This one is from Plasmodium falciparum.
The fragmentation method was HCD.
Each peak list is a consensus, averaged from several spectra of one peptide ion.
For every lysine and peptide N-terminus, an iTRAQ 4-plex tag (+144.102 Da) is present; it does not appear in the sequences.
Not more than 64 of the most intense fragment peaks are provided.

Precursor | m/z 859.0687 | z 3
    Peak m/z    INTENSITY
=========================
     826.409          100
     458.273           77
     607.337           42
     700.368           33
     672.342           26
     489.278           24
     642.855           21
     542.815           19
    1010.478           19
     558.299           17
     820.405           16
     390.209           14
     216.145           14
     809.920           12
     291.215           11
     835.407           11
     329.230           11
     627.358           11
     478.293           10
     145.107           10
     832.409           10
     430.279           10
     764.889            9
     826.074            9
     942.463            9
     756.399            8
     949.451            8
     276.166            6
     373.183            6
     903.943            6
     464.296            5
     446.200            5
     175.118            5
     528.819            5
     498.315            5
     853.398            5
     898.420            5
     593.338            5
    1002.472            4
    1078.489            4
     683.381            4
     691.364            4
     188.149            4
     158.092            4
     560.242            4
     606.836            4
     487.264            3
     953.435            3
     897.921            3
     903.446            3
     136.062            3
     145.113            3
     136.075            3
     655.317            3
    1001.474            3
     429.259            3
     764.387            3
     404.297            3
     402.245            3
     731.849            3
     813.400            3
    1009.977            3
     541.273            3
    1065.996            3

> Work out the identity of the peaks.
{"175.118": "y1 +R", "276.166": "y2 +T", "390.209": "y3 +N", "489.278": "y4 +V", "216.145": "b1 +A", "329.230": "b2 +I", "458.273": "b3 +E", "683.381": "b5 +PQ", "478.293": "b6++ +K", "542.815": "b7++ +E", "607.337": "b8++ +E", "642.855": "b9++ +A", "700.368": "b10++ +D", "764.889": "b11++ +E", "903.446": "b13++ +NY", "158.092": "y1-NH3", "373.183": "y3-NH3", "558.299": "y5-H3PO4", "672.342": "y6-H3PO4", "835.407": "y7-H3PO4", "949.451": "y8-H3PO4", "1078.489": "y9-H3PO4", "897.921": "y14-H3PO4++", "1010.478": "y16-H3PO4++", "691.364": "b10-H2O++", "813.400": "b12-NH3++", "188.149": "a1", "430.279": "a3", "826.409": "precursor-H3PO4+++", "853.398": "precursor-NH3+++", "402.245": "int KE", "498.315": "int PQK", "627.358": "int EPQK", "756.399": "int PQKEE", "136.075": "Imm-Y", "145.107": "tag ion", "898.420": "y14-H3PO4++ M+1", "903.943": "b13++ M+1"}

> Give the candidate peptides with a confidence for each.
AIEPQKEEADENYNS(ph)VNTR
Probability correct: 99%